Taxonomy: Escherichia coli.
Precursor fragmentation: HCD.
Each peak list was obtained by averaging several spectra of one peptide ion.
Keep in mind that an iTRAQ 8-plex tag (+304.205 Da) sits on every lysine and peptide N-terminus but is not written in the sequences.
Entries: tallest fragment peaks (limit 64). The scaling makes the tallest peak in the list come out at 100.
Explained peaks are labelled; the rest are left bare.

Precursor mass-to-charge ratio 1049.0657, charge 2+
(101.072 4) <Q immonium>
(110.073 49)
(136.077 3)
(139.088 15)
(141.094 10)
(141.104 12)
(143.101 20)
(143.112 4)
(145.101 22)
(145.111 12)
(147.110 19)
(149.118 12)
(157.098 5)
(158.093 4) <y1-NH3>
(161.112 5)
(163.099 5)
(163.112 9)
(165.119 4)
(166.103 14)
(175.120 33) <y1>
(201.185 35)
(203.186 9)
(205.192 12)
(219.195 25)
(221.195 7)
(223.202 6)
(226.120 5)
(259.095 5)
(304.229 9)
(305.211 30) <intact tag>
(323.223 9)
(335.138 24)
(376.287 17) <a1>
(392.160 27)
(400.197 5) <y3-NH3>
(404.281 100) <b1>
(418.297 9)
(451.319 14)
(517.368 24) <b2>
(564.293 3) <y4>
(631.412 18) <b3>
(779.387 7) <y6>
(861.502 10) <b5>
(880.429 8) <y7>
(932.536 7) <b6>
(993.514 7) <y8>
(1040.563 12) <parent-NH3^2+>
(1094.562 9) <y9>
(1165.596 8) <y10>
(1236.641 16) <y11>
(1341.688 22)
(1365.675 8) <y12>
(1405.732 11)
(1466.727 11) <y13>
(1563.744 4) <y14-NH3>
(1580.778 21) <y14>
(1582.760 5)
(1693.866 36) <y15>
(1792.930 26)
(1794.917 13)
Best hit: VLNTEAATLTSQFNQR 0.99
Elemental formula: C83[13C]7H149N26[15N]O30
Calculated monoisotopic mass: 2096.1169 Da
Backbone bonds with an ion: 12 of 15
Species: Escherichia coli